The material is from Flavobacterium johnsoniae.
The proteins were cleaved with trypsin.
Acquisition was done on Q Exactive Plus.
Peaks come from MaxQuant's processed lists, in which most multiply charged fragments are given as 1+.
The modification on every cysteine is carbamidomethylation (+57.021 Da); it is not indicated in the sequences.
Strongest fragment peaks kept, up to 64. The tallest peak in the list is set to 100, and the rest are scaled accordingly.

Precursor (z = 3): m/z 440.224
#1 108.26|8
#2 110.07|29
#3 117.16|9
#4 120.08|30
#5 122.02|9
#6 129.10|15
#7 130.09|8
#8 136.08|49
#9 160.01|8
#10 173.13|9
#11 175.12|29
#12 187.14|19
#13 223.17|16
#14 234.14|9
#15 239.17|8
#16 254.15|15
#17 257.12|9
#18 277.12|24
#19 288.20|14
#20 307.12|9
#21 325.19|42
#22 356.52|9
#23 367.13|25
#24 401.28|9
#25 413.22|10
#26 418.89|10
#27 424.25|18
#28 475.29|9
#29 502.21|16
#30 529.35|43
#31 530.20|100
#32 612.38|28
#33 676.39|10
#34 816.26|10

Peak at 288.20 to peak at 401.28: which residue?
A gap of 113.08 fits leucine or isoleucine (L/I), residue mass 113.08.

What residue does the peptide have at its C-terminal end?
R, that is, arginine.

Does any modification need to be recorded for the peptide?
Yes, the peptide has oxidation on M6.

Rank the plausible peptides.
HDNYLM[Oxidation]QLLR
Assignment confidence: 99%
Other contenders: none

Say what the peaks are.
110.07 H immonium, 136.08 Y immonium, 175.12 y1, 288.20 y2, 367.13 b3, 401.28 y3, 418.89 prec-CH4SO+++, 502.21 a4, 529.35 y4, 530.20 b4, 612.38 y5-CH4SO, 676.39 y5

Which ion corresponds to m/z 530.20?
The peak at m/z 530.20 is assigned to b4, which represents the first 4 residues (HDNY), charge 1+.